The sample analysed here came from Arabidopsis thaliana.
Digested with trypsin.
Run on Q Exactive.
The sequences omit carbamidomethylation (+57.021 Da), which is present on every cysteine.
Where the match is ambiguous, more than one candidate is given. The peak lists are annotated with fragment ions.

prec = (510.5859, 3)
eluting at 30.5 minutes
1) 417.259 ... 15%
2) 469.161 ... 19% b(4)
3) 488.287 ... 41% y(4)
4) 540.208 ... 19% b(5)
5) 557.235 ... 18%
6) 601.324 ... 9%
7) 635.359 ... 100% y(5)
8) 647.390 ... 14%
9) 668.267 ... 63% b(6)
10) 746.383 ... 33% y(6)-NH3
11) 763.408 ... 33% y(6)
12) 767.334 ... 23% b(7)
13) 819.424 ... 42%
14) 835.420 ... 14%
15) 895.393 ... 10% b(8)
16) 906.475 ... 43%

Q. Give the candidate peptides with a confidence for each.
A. DSHEAQVQFALER (99%)